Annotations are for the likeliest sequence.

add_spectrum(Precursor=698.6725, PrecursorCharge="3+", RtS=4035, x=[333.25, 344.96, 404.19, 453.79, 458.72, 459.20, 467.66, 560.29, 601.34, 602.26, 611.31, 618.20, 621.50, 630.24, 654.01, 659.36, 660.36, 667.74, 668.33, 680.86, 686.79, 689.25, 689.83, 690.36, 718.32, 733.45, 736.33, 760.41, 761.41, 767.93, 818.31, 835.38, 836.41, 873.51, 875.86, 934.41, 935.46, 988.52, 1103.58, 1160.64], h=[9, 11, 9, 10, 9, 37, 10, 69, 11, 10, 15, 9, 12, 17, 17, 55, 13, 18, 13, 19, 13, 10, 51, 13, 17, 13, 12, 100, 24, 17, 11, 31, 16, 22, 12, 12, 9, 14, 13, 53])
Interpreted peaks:
* 459.20 = y4+
* 560.29 = y5+
* 659.36 = y6+
* 760.41 = y7+
* 873.51 = y8+
* 988.52 = y9+
* 1103.58 = y10+
* 1160.64 = y11+
* 630.24 = y12++
* 333.25 = b3+
* 736.33 = b6+
* 835.38 = b7+
* 934.41 = b8+
* 467.66 = b8++
* 611.31 = b11++
* 667.74 = b12++
* 767.93 = b14++
* 875.86 = b16++
* 621.50 = y12-H2O++
* 718.32 = b6-H2O+ or b13++
* 818.31 = b7-NH3+ or b15++
* 660.36 = y6+ 13C
* 761.41 = y7+ 13C
* 836.41 = b7+ 13C
* 935.46 = b8+ 13C
Putative peptide: FGKDC(cam)QVVGDDLTVTNPTK
Reliability: near certain, 99%
Modified residues: carbamidomethylation on C5; Chemical formula: C89H144N24O32S; Calculated mass: 2093.0099 Da; Cleavages seen: 12 of 18; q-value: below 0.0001; Protein match: phosphopyruvate hydratase (AB1Y20_018070, A0AB34JN10); Order not fixed by the main ion series: F1-K3, D4-Q6, P17-K19

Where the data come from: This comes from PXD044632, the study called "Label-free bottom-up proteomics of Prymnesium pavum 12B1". This one is from Prymnesium parvum. Digestion protease: trypsin. MS2 spectra: CID, acquired on Orbitrap Fusion. MS2 resolution: low (0.5 m/z tolerance).